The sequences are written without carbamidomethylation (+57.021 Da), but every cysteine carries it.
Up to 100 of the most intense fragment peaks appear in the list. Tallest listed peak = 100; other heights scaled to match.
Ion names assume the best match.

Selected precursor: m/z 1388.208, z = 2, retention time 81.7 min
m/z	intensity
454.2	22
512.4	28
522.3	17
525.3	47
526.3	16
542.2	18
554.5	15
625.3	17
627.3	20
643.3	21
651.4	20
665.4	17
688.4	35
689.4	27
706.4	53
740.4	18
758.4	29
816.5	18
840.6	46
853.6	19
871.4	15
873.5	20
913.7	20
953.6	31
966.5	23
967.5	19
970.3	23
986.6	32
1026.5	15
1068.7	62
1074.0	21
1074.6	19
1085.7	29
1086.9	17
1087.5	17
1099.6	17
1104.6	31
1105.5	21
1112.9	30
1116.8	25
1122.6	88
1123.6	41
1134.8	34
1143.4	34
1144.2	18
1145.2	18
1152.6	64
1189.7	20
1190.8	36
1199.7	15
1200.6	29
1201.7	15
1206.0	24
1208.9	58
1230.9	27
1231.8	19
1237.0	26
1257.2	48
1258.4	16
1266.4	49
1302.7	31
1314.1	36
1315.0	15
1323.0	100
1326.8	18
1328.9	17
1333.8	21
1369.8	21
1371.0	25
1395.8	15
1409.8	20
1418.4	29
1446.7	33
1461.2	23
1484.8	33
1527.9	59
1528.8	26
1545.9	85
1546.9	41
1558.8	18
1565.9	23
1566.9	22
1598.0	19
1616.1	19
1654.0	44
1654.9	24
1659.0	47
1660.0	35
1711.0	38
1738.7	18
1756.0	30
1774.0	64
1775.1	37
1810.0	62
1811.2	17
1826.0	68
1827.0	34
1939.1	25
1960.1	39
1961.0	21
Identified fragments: {"816.5": "y7", "1230.9": "y11", "1654.0": "y15", "1810.0": "y16", "706.4": "b6", "966.5": "b8", "1122.6": "b9", "1333.8": "b11", "1446.7": "b12", "1545.9": "b13", "1659.0": "b14", "1774.0": "b15", "1960.1": "b17", "1266.4": "b22^2", "454.2": "b4-H2O", "525.3": "b5-H2O", "688.4": "b6-H2O", "1104.6": "b9-H2O", "1756.0": "b15-H2O", "1123.6": "b9 M+1", "1231.8": "y11 M+1", "1546.9": "b13 M+1", "1654.9": "y15 M+1", "1660.0": "b14 M+1", "1775.1": "b15 M+1", "1811.2": "y16 M+1", "1961.0": "b17 M+1"}
First choice: ENIDAYPYRPNLVLDSVDDLIDLI
Match confidence: 99%
Modified residues: none | Calculated monoisotopic mass: 2774.4014 Da | Share of listed intensity explained: 35% | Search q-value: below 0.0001 | Protein's organism: Cutibacterium granulosum | Neutral mass: 2774.401 Da | Order taken from the database: E1-Y6, P7-Y8, P10-N11, S16-V17, D18-D22

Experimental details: The sample is from Cutibacterium granulosum DSM 20700. The proteins underwent trypsin digestion. Spectra were recorded on Orbitrap Fusion Lumos using CID fragmentation. Low-resolution MS/MS; allow 0.5 m/z on fragment masses.